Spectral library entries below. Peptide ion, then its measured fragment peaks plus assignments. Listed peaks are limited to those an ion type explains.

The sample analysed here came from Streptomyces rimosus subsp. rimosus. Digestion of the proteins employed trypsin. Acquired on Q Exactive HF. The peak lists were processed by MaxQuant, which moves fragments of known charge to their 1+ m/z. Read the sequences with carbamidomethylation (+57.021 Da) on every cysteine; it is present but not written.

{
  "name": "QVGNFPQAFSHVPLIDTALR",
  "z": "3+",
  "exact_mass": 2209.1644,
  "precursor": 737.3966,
  "mass": [898.5376,1664.9155,200.1399,460.2892,997.6096,1221.7013,529.2439,1195.5634,1983.0476,1058.5081,668.3167,1368.7650,175.1195,688.4020,382.1743,172.0720,1811.9825,226.1188,575.3177,297.1559,1439.8096,199.1809,824.4092,227.1757,183.1491,228.1348,444.2218,211.1447,211.1083,801.4858,1550.8409,528.2562],
  "i": [1.00,0.26,0.15,0.13,0.12,0.11,0.11,0.10,0.10,0.10,0.08,0.07,0.07,0.07,0.06,0.06,0.06,0.05,0.05,0.04,0.04,0.04,0.04,0.04,0.04,0.04,0.03,0.03,0.03,0.03,0.03,0.03],
  "ann": ["y8","y15","a2","y4","y9","y11","b5-NH3","b11-H2O","y18","b10-H2O","internal PQAFSH","y12","y1","y6","b4-NH3","internal GN","y16","internal PQ","y5","internal PQA","y13","internal LI-CO","b8-H2O","internal LI","internal PL-CO","b2","internal FPQA","internal PL","b2-NH3","y7","y14-NH3","b5-H2O"]
}
Probability correct: 99%

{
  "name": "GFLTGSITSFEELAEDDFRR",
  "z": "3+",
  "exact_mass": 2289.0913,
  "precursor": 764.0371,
  "mass": [1972.9258,1871.8796,1614.7408,177.1027,2086.0105,1814.8535,205.0977,1727.8239,1513.6968,1954.9141,187.1445,215.1396,175.1194,593.3182,478.2907,2067.9961,318.1791,173.1290,891.4004,201.1239,576.2902,1262.5621,713.8358,927.9414,419.2313,197.1290,511.2594,1133.5258,708.3373,575.7798,246.1093,1021.5062,185.1288,458.2351,1496.6704,820.3574,1279.5974,228.0986],
  "i": [1.00,0.83,0.36,0.28,0.25,0.24,0.19,0.17,0.16,0.15,0.12,0.11,0.11,0.10,0.10,0.08,0.06,0.05,0.05,0.05,0.04,0.04,0.03,0.03,0.03,0.03,0.03,0.03,0.03,0.02,0.02,0.02,0.02,0.02,0.02,0.02,0.02,0.02],
  "ann": ["y17","y16","y13","a2","y18","y15","b2","y14","y12","y17-H2O","internal LT-CO","internal LT","y1","y4","y3","y18-H2O","b3","internal SI-CO","y7-NH3","internal SI","y4-NH3","y10-NH3","y11²⁺","y16-NH3²⁺","b4","internal LT-H2O","y8²⁺","y9-NH3","y5","y9²⁺","internal TGS","y8","internal LA","b5-H2O","y12-NH3","y6-NH3","y10","internal TGS-H2O"]
}
Probability correct: 99%

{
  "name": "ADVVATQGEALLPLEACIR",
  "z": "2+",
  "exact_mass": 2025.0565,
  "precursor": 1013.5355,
  "mass": [858.4514,1341.7227,971.5363,1570.8286,1155.6581,286.1402,1084.6206,1469.7812,1641.8666,385.2088,519.2718,1284.7009,1452.7578,456.2453,175.1195,942.4540,924.4407,841.4259,648.3166,539.2836,448.2347,871.4151,685.3509,557.2955,667.3408,428.2534,258.1448,411.2246,314.1717,357.2142,1055.5403,724.3695,199.1443,742.3755,258.1095,853.4061,1624.8402,288.2034,1451.7758,187.0718,171.1128,340.1878],
  "i": [1.00,0.56,0.39,0.30,0.27,0.26,0.24,0.22,0.21,0.13,0.13,0.11,0.08,0.07,0.07,0.05,0.05,0.05,0.04,0.04,0.04,0.03,0.03,0.03,0.03,0.03,0.03,0.03,0.03,0.03,0.03,0.02,0.02,0.02,0.02,0.02,0.02,0.02,0.02,0.02,0.02,0.02],
  "ann": ["y7","y12","y8","y14","y10","b3","y9","y13","y15","b4","y4","y11","y13-NH3","b5","y1","b10","b10-H2O","y7-NH3","y5","b6-H2O","y3","b9","b7","b6","b7-H2O","a5","a3","internal PLEA","internal DVV","a4","b11","b8-H2O","internal VV","b8","internal GEA","b9-H2O","y15-NH3","y2","y13-H2O","b2","internal VA","internal PLE"]
}
Probability correct: 99%

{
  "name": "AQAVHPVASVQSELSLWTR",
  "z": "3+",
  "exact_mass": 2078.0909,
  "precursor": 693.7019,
  "mass": [662.3633,991.5239,861.4525,843.4442,775.4540,187.1082,462.2472,1119.5826,175.1195,507.2696,904.4922,575.3317,960.5296,1101.5737,200.1035,1088.5826,201.1237,774.4256,1157.6104,276.1677,479.2733,644.3483,1102.5577,271.1401],
  "i": [1.00,0.95,0.93,0.81,0.65,0.56,0.36,0.33,0.32,0.31,0.30,0.30,0.28,0.19,0.19,0.18,0.16,0.14,0.12,0.12,0.11,0.11,0.10,0.10],
  "ann": ["y5","y8","b9","b9-H2O","y6","internal SV","y3","y9","y1","b5","y7","y4","b10","y9-H2O","b2","b11","internal LS","b8","b12-H2O","y2","a5","y5-H2O","y9-NH3","b3"]
}
Probability correct: 99%

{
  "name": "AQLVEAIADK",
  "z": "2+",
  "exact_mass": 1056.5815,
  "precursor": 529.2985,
  "mass": [200.1036,858.4940,745.4115,646.3417,183.0769,333.1782,129.1029,147.1134,517.3025,313.1891,413.2392,300.1562,262.1400,342.2025,968.5421,130.0855,446.2586,296.1597],
  "i": [1.00,0.87,0.60,0.42,0.41,0.28,0.27,0.20,0.19,0.18,0.16,0.15,0.14,0.12,0.10,0.09,0.09,0.08],
  "ann": ["b2","y8","y7","y6","b2-NH3","y3","y1-H2O","y1","y5","b3","internal LVEA","internal VEA","y2","internal LVE","y9-H2O","y1-NH3","y4","b3-NH3"]
}
Probability correct: 99%